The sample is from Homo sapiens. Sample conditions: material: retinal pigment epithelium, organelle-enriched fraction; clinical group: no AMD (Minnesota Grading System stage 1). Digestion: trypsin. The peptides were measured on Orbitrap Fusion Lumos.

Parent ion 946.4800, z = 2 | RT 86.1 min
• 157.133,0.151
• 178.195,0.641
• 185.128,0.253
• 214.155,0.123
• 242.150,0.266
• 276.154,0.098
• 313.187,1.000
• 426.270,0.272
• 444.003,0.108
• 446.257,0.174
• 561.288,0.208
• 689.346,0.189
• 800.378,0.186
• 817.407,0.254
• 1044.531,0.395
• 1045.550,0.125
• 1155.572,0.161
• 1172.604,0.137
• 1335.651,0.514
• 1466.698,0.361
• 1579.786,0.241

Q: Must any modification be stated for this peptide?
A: No, nothing to report.

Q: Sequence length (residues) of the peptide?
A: Length: 16 residues.

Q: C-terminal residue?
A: That is lysine (K).

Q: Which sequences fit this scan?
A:
1. AIQIMYQNLQQDGLEK, probability 0.99

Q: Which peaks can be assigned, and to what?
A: y2 at 276.15, y4 at 446.26, y5 at 561.29, y6 at 689.35, y7 at 817.41, y9 at 1044.53, y10 at 1172.60, y11 at 1335.65, y12 at 1466.70, y13 at 1579.79, b2 at 185.13, b3 at 313.19, b4 at 426.27, y7-NH3 at 800.38, y10-NH3 at 1155.57, a2 at 157.13, int. IQ-CO at 214.16, int. IQ at 242.15